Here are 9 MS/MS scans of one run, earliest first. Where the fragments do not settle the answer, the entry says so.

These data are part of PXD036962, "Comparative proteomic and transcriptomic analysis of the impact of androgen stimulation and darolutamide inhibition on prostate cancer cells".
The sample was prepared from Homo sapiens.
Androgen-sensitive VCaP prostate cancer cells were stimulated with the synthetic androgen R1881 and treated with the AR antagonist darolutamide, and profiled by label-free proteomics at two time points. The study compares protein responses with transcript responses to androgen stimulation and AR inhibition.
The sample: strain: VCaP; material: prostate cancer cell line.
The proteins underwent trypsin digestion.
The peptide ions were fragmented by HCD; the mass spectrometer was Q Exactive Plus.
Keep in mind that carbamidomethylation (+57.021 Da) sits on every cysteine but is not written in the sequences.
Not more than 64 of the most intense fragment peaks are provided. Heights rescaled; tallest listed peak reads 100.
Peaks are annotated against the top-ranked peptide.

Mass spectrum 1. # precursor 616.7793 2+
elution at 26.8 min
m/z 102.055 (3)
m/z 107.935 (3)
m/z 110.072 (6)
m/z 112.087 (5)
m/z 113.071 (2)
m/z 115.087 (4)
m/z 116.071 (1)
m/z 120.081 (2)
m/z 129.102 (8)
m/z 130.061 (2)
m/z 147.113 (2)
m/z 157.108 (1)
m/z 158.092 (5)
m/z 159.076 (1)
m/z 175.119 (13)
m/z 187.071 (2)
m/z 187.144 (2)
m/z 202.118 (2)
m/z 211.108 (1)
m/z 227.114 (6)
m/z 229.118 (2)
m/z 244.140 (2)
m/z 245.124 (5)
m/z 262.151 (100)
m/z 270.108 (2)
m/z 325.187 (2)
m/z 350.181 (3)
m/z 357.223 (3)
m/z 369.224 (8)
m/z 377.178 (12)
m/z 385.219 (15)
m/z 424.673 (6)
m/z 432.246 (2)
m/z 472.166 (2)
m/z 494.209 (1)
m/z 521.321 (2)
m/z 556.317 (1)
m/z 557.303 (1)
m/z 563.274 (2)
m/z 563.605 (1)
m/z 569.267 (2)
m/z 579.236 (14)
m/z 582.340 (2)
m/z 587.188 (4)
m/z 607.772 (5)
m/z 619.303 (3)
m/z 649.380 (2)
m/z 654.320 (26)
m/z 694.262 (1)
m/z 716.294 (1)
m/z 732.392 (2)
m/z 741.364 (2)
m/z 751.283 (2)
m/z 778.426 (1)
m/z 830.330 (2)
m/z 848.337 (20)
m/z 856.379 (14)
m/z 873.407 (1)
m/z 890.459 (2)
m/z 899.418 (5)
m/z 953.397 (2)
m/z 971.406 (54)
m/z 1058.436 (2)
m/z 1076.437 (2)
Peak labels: immonium R-NH3 = 112.087, y1-H2O = 157.108, y1-NH3 = 158.092, y1 = 175.119, b2-H2O = 211.108, b2 = 229.118, y2-H2O = 244.140, y2-NH3 = 245.124, y2 = 262.151, int PGD = 270.108, a3 = 357.223, y3 = 377.178, b3 = 385.219, y8^2 = 424.673, int PGDSD = 472.166, y9-NH3^2 = 494.209, y5 = 579.236, prec-H2O^2 = 607.772, b6 = 654.320, y6 = 694.262, y7 = 751.283, y8-H2O = 830.330, y8 = 848.337, b8 = 856.379, b9-H2O = 953.397, b9 = 971.406, b10 = 1058.436
Rank 1: [+27.9949]-ISRPGDSDDSR, probability 0.85
Mods: formylation on the N-terminus
Molecular formula: C47H77N17O22
Calculated monoisotopic mass: 1231.5429 Da
Mass error: +0.9 ppm
Explained intensity: 77%
Backbone bonds with an ion: 8 of 10
From protein: Heterogeneous nuclear ribonucleoprotein L (HNRNPL, P14866)
Measured neutral mass: 1231.544 Da
Residues the ladder does not order: I1-S2, S7-D8

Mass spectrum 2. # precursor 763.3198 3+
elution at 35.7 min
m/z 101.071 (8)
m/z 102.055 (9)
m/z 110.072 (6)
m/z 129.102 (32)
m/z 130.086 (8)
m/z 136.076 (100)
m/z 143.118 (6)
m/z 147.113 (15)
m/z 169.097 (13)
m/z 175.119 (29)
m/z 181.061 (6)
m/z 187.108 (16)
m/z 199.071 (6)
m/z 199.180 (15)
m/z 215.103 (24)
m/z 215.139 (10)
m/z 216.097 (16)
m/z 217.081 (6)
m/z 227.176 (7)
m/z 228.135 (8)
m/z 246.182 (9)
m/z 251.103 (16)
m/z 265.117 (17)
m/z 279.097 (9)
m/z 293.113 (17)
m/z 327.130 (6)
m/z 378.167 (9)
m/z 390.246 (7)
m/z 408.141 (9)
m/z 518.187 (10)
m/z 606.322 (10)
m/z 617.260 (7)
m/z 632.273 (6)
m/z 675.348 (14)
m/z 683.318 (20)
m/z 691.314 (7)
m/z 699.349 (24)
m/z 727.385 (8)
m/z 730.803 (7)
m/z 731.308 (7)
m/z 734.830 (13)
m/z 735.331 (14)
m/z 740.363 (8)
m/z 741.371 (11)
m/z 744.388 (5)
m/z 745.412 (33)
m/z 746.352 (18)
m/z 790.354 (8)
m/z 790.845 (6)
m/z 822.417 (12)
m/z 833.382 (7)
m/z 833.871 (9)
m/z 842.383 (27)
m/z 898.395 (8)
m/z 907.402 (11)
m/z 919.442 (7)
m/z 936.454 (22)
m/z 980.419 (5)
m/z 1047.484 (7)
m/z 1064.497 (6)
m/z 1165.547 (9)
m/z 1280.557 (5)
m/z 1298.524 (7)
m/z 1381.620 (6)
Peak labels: immonium Q = 101.071, immonium E = 102.055, immonium Y = 136.076, y1 = 175.119, a2 = 187.108, b2 = 215.103, b3 = 378.167, y3 = 390.246, int DYE = 408.141, y5 = 606.322, y10^2 = 632.273, y6-H3PO4 = 675.348, y12-H2O^2 = 731.308, y13-H3PO4^2 = 734.830, y13-H3PO4^2 13C = 735.331, y7-H3PO4 = 822.417, y15-H3PO4^2 = 842.383, y8-H3PO4 = 936.454
Rank 1: VDYESQSTDTQNFS[+79.9663]SESKR, probability 0.95
Mods: phosphorylation on S14
Molecular formula: C90H139N26O42P
Calculated monoisotopic mass: 2286.9278 Da
Mass error: +4.3 ppm
Explained intensity: 41%
Backbone bonds with an ion: 6 of 18
From protein: Insulin-like growth factor-binding protein 3 (IGFBP3, P17936)
Measured neutral mass: 2286.938 Da
Residues the ladder does not order: V1-D2, E4-D9, T10-S14, S15-E16, S17-K18

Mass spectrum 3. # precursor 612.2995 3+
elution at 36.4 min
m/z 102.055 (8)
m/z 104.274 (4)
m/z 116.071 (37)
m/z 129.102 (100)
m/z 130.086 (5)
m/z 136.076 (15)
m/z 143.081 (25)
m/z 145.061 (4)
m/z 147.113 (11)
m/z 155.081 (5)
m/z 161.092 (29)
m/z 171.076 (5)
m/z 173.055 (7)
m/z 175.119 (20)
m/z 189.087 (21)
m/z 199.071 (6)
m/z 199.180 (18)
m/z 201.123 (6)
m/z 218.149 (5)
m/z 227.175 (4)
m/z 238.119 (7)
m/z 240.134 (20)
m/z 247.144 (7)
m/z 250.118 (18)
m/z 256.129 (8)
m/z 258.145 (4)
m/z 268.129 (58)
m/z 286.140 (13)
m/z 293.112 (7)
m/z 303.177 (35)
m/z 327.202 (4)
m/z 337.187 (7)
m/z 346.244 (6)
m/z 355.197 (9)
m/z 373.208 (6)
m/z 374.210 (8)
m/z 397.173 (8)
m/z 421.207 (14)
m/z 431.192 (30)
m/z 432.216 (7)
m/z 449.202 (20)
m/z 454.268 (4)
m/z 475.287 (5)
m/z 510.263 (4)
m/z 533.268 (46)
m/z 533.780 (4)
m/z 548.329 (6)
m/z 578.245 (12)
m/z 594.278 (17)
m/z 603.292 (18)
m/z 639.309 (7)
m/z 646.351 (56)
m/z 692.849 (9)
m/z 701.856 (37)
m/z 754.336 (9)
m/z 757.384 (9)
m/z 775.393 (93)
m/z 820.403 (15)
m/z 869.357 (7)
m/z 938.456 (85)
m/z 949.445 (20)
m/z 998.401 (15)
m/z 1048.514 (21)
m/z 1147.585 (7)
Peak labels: immonium E = 102.055, y1-H2O = 129.102, y1-NH3 = 130.086, y1 = 147.113, a2 = 161.092, b2-H2O = 171.076, b2 = 189.087, y2-NH3 = 201.123, y2 = 218.149, int PGT-H2O = 238.119, int GTV-H2O = 240.134, int PGT = 256.129, int GTV = 258.145, y3 = 346.244, int PGTV = 355.197, b5 = 431.192, int PGTVV = 454.268, y4 = 475.287, y13-H2O^2 = 692.849, y13^2 = 701.856, y7 = 820.403, y8 = 949.445, y9 = 1048.514, y10 = 1147.585
Rank 1: STNGAPGTVVESEEEKAK at M+2, probability 0.50; STN[+0.9840]GAPGTVVESEEEKAK at M+1, probability 0.45
A deamidated peptide is hard to tell from a heavier isotope of the unmodified one.
From protein: Zinc finger protein 385B (ZNF385B, Q569K4)
Measured neutral mass: 1833.877 Da (M+2 peak)

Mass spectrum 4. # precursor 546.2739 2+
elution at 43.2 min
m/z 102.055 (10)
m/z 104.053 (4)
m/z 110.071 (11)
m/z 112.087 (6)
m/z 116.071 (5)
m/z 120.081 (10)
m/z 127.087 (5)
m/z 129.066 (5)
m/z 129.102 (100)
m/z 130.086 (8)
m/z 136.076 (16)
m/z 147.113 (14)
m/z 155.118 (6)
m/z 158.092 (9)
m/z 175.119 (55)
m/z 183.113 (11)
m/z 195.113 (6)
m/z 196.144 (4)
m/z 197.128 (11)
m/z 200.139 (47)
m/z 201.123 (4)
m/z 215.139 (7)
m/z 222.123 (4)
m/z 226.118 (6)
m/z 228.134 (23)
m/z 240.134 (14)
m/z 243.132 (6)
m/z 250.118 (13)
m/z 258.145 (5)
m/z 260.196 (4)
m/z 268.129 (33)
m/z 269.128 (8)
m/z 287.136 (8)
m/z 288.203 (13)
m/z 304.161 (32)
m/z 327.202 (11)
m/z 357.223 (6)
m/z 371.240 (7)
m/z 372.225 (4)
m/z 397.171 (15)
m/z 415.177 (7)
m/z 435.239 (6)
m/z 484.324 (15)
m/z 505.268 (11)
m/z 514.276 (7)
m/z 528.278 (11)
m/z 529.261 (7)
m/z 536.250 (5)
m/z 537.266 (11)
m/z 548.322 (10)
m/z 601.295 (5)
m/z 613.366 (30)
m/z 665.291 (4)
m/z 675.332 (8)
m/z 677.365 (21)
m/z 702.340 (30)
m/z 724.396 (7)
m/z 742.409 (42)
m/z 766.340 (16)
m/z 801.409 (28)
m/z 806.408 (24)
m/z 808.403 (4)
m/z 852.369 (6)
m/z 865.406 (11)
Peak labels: immonium E = 102.055, immonium M = 104.053, immonium R-NH3 = 112.087, y1-NH3 = 158.092, y1 = 175.119, a2 = 258.145, b2-H2O = 268.129, y2 = 288.203, y3-CH4SO = 371.240, b3-H2O = 397.171, y3 = 435.239, y4-CH4SO = 484.324, prec-CH4SO^2 = 514.276, prec-H2O^2 = 537.266, y4 = 548.322, y5-CH4SO = 613.366, y5 = 677.365, y6-CH4SO = 742.409, y6 = 806.408
Rank 1: [+27.9949]-EKEELM[+15.9949]LR, probability 0.80; EK[+27.9949]EELM[+15.9949]LR, probability 0.05
These differ only in where the modification sits.
From protein: Ezrin (EZR, P15311)
Measured neutral mass: 1090.533 Da

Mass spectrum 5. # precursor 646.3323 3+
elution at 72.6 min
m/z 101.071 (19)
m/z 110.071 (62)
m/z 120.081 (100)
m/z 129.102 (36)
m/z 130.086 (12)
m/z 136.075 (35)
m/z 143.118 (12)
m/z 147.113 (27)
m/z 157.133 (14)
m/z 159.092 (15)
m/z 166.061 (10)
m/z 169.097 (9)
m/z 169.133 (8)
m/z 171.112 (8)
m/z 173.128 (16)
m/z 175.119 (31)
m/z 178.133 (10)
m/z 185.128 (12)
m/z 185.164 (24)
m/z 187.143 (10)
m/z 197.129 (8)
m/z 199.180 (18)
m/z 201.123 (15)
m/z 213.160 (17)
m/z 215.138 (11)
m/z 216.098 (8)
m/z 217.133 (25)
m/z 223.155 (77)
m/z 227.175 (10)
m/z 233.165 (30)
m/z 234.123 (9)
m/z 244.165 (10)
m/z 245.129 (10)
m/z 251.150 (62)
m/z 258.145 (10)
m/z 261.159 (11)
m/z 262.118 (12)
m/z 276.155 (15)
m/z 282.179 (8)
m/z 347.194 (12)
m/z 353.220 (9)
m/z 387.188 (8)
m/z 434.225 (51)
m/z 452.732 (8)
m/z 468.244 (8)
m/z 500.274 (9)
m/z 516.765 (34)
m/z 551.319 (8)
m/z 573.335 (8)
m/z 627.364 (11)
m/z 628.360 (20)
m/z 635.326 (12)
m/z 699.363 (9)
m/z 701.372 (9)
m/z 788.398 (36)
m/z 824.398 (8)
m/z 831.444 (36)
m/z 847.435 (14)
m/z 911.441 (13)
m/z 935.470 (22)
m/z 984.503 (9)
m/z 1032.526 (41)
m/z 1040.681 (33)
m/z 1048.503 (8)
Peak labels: immonium Q = 101.071, immonium H = 110.071, immonium F = 120.081, a2 = 173.128, y1 = 175.119, b2 = 201.123, y7 = 824.398, y8-CH4SO = 847.435, y8 = 911.441, y9-CH4SO = 984.503, y9 = 1048.503
Rank 1: LSQAFIDLHSAGNM[+15.9949]LFR at M+1, probability 0.55
Measured neutral mass: 1935.975 Da (M+1 peak)

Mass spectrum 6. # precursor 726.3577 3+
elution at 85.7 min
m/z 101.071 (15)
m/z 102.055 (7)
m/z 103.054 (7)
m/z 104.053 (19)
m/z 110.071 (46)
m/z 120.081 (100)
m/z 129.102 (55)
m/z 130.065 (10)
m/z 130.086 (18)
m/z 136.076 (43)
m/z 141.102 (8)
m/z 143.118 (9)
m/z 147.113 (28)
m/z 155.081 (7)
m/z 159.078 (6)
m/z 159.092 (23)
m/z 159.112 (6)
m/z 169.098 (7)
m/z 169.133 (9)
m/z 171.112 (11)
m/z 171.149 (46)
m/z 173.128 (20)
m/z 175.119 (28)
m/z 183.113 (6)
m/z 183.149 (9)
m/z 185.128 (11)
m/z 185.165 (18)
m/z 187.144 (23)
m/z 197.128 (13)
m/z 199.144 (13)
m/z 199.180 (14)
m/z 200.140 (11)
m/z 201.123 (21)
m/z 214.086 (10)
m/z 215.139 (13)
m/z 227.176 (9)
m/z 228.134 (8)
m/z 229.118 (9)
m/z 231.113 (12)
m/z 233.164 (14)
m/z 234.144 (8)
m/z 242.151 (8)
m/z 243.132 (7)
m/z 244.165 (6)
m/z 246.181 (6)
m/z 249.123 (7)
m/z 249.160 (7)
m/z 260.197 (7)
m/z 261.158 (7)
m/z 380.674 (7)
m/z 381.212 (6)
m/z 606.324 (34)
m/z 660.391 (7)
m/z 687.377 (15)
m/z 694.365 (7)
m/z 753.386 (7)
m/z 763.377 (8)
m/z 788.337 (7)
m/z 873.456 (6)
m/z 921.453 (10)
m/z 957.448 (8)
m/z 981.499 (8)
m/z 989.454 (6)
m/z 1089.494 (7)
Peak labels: immonium M = 104.053, immonium F = 120.081, y1-H2O = 129.102, y1-NH3 = 130.086, y1 = 147.113, immonium W = 159.092, a2 = 171.149, b2 = 199.144, y2 = 234.144, y3 = 381.212, y6 = 606.324, y7 = 753.386, y9 = 981.499, y17^2 = 989.454
Rank 1: VVFM[+15.9949]GDDTWKDLFPGAFSK at M+1, probability 0.90
Mods: oxidation on M4
Molecular formula: C102H146N22O29S
Calculated monoisotopic mass: 2175.0347 Da
Explained intensity: 39%
Backbone bonds with an ion: 7 of 18
From protein: GPI ethanolamine phosphate transferase 3, catalytic subunit (PIGO, Q8TEQ8)
Measured neutral mass: 2176.051 Da (M+1 peak)
Residues the ladder does not order: F3-K10, D11-L12, P14-A16

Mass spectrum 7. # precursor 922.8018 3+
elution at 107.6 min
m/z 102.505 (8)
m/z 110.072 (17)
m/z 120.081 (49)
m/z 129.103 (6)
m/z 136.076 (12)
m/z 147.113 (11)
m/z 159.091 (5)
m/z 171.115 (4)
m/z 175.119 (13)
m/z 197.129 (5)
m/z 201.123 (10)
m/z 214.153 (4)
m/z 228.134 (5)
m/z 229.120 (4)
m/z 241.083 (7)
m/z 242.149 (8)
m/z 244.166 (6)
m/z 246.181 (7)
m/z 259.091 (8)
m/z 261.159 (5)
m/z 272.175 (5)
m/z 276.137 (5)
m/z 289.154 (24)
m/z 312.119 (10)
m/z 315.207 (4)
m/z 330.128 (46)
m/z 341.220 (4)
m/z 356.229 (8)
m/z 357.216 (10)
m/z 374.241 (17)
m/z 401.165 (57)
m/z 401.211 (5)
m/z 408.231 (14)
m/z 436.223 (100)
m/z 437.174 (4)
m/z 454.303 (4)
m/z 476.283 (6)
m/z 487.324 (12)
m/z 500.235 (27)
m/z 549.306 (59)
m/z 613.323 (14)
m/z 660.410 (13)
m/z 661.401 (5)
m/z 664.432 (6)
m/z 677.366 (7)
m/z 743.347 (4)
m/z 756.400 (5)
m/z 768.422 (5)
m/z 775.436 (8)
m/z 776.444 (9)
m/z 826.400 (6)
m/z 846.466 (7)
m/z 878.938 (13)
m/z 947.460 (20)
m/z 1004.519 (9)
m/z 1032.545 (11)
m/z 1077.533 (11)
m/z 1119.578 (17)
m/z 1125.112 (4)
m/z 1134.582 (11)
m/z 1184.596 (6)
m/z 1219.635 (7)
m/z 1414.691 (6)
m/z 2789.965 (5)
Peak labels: immonium H = 110.072, immonium F = 120.081, immonium W = 159.091, int AV = 171.115, y1 = 175.119, int LS = 201.123, int GLG = 228.134, b2-H2O = 241.083, int AAV = 242.149, b2 = 259.091, int IF = 261.159, b3-H2O = 312.119, b3 = 330.128, int IFL = 374.241, b4 = 401.165, y4 = 476.283, b5 = 500.235, b6 = 613.323, y6 = 660.410, y7 = 775.436, y8 = 846.466, y17^2 = 878.938, y18^2 = 947.460, y9 = 1032.545, y20^2 = 1077.533, y10 = 1119.578, b12-H2O = 1219.635, y13 = 1414.691
Rank 1: [+27.9949]-ETAAVIFLHGLGDTGHSWADALSTIR, probability 0.90
Mods: formylation on the N-terminus
Molecular formula: C123H188N34O39
Calculated monoisotopic mass: 2765.3773 Da
Mass error: +2.3 ppm
Explained intensity: 51%
Backbone bonds with an ion: 15 of 25
From protein: Acyl-protein thioesterase 2 (LYPLA2, O95372)
Measured neutral mass: 2765.384 Da
Residues the ladder does not order: E1-T2, F7-L8, G10-D13, T14-H16, A21-L22, S23-I25

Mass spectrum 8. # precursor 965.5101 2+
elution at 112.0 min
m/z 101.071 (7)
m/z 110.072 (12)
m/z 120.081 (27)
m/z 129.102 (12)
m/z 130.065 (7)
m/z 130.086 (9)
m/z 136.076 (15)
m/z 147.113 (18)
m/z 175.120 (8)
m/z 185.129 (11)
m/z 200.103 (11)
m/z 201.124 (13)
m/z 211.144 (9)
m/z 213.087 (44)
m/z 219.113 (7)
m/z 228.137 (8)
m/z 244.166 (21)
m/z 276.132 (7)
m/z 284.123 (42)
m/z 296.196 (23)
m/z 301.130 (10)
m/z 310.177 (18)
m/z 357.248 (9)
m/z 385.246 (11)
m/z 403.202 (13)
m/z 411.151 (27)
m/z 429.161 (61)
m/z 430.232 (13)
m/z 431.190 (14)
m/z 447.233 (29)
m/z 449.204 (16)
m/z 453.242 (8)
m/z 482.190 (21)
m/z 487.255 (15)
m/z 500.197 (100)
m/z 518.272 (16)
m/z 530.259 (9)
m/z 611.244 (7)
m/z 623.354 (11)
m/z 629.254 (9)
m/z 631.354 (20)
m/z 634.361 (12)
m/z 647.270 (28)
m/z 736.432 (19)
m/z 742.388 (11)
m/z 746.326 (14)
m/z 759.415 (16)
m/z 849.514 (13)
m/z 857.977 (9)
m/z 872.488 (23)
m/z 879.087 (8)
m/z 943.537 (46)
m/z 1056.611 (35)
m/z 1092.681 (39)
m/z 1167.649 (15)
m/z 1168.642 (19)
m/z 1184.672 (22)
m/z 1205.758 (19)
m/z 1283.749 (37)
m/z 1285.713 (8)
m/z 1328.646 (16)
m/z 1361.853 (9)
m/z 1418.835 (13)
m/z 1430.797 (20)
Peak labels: immonium Q = 101.071, immonium H = 110.072, immonium F = 120.081, y1-H2O = 129.102, y1-NH3 = 130.086, immonium Y = 136.076, y1 = 147.113, int LA = 185.129, int PD = 213.087, int AF = 219.113, int PDA = 284.123, int HY = 301.130, y2 = 310.177, b4-H2O = 411.151, b4 = 429.161, int PDAF = 431.190, y3 = 447.233, b5-H2O = 482.190, b5 = 500.197, y4 = 518.272, int PDAFV = 530.259, b6-H2O = 629.254, y5 = 631.354, b6 = 647.270, y6-NH3 = 742.388, b7 = 746.326, y6 = 759.415, y7 = 872.488, y8 = 943.537, y9 = 1056.611, y10-NH3 = 1167.649, y10 = 1184.672, y11 = 1283.749, y12 = 1430.797
Rank 1: [+27.9949]-TSPDAFVQLALQLAHYK, probability 0.85
Mods: formylation on the N-terminus
Molecular formula: C89H136N22O26
Calculated monoisotopic mass: 1928.9996 Da
Mass error: +3.1 ppm
Explained intensity: 67%
Backbone bonds with an ion: 13 of 16
From protein: Carnitine O-palmitoyltransferase 1, liver isoform (CPT1A, P50416)
Measured neutral mass: 1929.006 Da
Residues the ladder does not order: T1-D4

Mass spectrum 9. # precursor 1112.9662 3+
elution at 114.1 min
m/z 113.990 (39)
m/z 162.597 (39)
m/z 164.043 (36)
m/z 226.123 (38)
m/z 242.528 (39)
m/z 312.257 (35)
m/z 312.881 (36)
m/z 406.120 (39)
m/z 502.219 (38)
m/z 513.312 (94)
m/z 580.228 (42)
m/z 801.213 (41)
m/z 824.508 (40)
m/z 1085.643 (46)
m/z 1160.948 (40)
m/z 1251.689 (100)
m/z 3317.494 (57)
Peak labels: y4 = 513.312, y7 = 824.508, y11 = 1251.689
Rank 1: VLALDSASILLMVQGTVIASTPTTQTPIPLQR at M+2, probability 0.60
Measured neutral mass: 3335.877 Da (M+2 peak)